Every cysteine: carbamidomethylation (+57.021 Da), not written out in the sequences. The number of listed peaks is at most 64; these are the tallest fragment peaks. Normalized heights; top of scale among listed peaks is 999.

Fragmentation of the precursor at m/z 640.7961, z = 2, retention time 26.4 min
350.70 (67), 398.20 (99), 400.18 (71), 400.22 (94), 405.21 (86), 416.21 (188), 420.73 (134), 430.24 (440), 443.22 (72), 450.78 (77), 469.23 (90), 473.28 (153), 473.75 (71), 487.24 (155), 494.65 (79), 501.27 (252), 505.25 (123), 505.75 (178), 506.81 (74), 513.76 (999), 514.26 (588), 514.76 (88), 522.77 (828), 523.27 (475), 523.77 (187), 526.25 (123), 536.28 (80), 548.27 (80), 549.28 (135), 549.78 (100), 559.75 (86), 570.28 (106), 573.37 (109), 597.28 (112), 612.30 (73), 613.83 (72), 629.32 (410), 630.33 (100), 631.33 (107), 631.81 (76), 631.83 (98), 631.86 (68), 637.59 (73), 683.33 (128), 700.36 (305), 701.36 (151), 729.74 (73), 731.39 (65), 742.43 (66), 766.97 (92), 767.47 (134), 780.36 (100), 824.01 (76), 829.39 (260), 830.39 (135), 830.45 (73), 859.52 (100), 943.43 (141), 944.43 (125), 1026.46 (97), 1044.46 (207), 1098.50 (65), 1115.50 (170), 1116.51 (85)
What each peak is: 780.36 is y7; 430.24 is b4; 501.27 is b5; 629.32 is b6; 700.36 is b7; 829.39 is b8; 943.43 is b9; 1044.46 is b10; 1115.50 is b11; 612.30 is b6-NH3; 683.33 is b7-NH3; 1026.46 is b10-H2O; 1098.50 is b11-NH3; 473.28 is a5; 631.83 is precursor-H2O++; 630.33 is b6 iso1; 701.36 is b7 iso1; 830.39 is b8 iso1
Peptide call: FGPQAQAENTAF
Confidence: very strong
Lower-ranked matches: none close
Formula: C57H81N15O19
Calculated mass: 1279.5833 Da
Mass error: -4.4 ppm
Backbone bonds with an ion: 8 of 11
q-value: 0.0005
Protein: Retinaldehyde-binding protein 1 (RLBP1, P12271)
Location: 306-317
Order not fixed by the main ion series: F1-Q4

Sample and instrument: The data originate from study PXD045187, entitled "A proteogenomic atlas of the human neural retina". The sample was taken from Homo sapiens. Retina homogenised, reduced/alkylated, in-solution digestion with trypsin, chymotrypsin or LysC+AspN; Evosep One C18 (30 samples/day), timsTOF Pro 2, positive mode dda-PASEF. The peptides come from proteins digested with chymotrypsin. Mass spectrometer: timsTOF Pro 2. Fragment masses are of low resolution, good to about 0.5 m/z.